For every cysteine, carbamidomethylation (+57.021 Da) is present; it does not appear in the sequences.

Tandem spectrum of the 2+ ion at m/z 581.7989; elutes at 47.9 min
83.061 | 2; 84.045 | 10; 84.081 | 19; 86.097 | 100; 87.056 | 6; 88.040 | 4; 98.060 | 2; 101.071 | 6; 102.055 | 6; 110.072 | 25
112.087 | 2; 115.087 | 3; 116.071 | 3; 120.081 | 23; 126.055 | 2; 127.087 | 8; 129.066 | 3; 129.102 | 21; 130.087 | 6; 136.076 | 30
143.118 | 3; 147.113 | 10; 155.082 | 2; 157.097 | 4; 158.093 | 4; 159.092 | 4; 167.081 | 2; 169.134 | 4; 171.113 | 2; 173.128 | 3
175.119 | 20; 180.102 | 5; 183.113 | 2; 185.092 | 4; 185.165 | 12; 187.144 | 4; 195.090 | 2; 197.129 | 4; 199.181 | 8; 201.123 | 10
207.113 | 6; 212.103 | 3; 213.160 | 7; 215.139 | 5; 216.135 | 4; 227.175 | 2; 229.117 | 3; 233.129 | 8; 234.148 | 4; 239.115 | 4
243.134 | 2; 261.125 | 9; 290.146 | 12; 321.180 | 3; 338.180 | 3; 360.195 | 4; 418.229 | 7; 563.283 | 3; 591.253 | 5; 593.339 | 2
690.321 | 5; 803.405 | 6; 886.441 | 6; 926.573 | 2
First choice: VLM[+15.9949]LVWDDR
Certainty: 99%
Modified residues: oxidation on M3
Chemical formula: C52H83N13O15S
Calculated mass: 1161.5852 Da
Matched intensity: 38%
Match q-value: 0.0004
What each peak is:
175.119,y_1
290.146,y_2
591.253,y_4
690.321,y_5
803.405,y_6
213.160,b_2
360.195,b_3
158.093,y_1-NH3
886.441,y_7-CH4SO
185.165,a_2
86.097,immonium L/I
88.040,immonium D
112.087,immonium R-NH3
159.092,immonium W

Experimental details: Peptides were generated by digestion with trypsin. Fragmentation used: HCD.